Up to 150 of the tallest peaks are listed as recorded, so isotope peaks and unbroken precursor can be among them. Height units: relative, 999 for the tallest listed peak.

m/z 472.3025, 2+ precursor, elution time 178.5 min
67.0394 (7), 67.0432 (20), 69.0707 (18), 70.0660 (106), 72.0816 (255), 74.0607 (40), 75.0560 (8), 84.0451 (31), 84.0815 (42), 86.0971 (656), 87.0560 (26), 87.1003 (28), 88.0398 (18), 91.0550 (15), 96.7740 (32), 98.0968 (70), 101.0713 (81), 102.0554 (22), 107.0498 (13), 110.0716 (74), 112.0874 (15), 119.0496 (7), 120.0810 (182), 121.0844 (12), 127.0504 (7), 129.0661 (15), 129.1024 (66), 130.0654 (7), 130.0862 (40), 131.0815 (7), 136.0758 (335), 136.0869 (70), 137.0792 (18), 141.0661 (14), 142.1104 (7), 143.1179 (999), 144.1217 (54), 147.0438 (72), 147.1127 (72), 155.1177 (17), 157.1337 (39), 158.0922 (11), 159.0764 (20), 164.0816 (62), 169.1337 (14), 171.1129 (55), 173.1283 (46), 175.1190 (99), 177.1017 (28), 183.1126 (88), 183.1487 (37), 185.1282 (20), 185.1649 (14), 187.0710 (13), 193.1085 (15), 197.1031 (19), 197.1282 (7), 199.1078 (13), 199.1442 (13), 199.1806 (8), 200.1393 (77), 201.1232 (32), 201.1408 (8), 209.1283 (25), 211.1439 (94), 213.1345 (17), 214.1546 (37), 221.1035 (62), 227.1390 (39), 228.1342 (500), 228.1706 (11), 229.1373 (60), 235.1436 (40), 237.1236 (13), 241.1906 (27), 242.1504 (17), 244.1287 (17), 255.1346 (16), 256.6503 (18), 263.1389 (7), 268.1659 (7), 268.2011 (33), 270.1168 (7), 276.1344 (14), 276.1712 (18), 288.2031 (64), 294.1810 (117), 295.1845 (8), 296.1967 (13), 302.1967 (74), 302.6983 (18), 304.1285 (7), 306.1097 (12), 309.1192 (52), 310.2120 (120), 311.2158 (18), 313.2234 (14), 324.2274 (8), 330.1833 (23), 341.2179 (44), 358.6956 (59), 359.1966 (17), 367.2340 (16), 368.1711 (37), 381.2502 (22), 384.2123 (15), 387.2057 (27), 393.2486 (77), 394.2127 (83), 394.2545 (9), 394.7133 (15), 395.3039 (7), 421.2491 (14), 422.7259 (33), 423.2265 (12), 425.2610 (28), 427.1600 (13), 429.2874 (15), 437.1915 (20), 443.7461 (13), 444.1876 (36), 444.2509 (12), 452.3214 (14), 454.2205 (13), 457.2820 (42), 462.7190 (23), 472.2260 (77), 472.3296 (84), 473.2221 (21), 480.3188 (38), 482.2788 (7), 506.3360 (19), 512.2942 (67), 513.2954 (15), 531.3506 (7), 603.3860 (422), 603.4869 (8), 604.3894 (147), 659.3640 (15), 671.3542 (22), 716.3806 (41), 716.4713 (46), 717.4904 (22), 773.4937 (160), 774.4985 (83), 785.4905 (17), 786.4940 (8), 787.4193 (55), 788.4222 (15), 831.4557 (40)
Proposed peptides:
1) (+57.02)-LGIPLVFK | 85%
Modifications: carbamidomethylation on the N-terminus
Chemical formula: C47H78N10O10
Calculated monoisotopic mass: 942.5902 Da
Precursor error: +0.2 ppm
Matched intensity: 59%
Observed mass: 942.590 Da
Residues the ladder does not order: none
Peak identities: 147.1127 [y1 +K], 294.1810 [y2 +F], 393.2486 [y3 +V], 506.3360 [y4 +L], 603.3860 [y5 +P], 302.1967 [y5(2+)], 716.4713 [y6 +I], 773.4937 [y7 +G], 171.1129 [b1 +(+57.02)-L], 228.1342 [b2 +G], 341.2179 [b3 +I], 129.1024 [y1-H2O], 130.0862 [y1-NH3], 276.1712 [y2-H2O], 143.1179 [a1], 200.1393 [a2], 313.2234 [a3], 183.1487 [internal-IP-CO], 211.1439 [internal-IP], 268.1659 [internal-GIP], 310.2120 [internal-PLV], 324.2274 [internal-IPL], 381.2502 [internal-GIPL], 457.2820 [internal-PLVF], 70.0660 [imm(P)], 72.0816 [imm(V)], 84.0815 [imm(K-NH3)], 86.0971 [imm(L/I)], 120.0810 [imm(F)], 87.1003 [imm(L/I) 13C], 121.0844 [imm(F) 13C], 144.1217 [a1 13C], 201.1408 [a2 13C], 229.1373 [b2 13C], 295.1845 [y2 13C], 302.6983 [y5(2+) 13C], 311.2158 [internal-PLV 13C], 394.2545 [y3 13C], 604.3894 [y5 13C], 774.4985 [y7 13C]

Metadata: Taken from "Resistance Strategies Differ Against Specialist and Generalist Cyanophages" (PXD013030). Sample conditions: organism: Synechococcus; treatment: cyanophage infection. Protein digestion was performed with trypsin. Acquisition: HCD on Q Exactive.